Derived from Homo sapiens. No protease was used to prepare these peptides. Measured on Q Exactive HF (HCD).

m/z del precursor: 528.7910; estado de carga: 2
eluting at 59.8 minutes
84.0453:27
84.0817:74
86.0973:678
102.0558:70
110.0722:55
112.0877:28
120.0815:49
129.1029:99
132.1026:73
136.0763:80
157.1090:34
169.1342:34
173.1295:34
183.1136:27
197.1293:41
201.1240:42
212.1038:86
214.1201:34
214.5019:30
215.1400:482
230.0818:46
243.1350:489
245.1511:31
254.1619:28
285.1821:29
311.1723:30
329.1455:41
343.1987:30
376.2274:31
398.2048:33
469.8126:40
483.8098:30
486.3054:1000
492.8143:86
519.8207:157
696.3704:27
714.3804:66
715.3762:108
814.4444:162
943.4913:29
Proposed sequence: LEVNDPRTL
Confidence in the match: 0.99
Modified residues: none
Calculated mass: 1055.5611 Da
Share of listed intensity explained: 71%
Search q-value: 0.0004
From protein: Serine/threonine-protein phosphatase 2A regulatory subunit B'' subunit alpha (PPP2R3A, Q06190)
Location: 380-388
Organism: Homo sapiens
Neutral mass: 1055.567 Da
Assignments:
84.0453:27 <imm(E-H2O)>
84.0817:74 <none>
86.0973:678 <imm(L/I)>
102.0558:70 <imm(E)>
110.0722:55 <none>
112.0877:28 <imm(R-NH3)>
120.0815:49 <none>
129.1029:99 <none>
132.1026:73 <y1>
136.0763:80 <none>
157.1090:34 <none>
169.1342:34 <none>
173.1295:34 <none>
183.1136:27 <none>
197.1293:41 <none>
201.1240:42 <none>
212.1038:86 <none>
214.1201:34 <internal-VN>
214.5019:30 <none>
215.1400:482 <a2>
230.0818:46 <none>
243.1350:489 <b2>
245.1511:31 <none>
254.1619:28 <internal-PR>
285.1821:29 <none>
311.1723:30 <none>
329.1455:41 <internal-VND>
343.1987:30 <none>
376.2274:31 <none>
398.2048:33 <none>
469.8126:40 <none>
483.8098:30 <none>
486.3054:1000 <y4>
492.8143:86 <none>
519.8207:157 <none>
696.3704:27 <none>
714.3804:66 <none>
715.3762:108 <y6>
814.4444:162 <y7>
943.4913:29 <y8>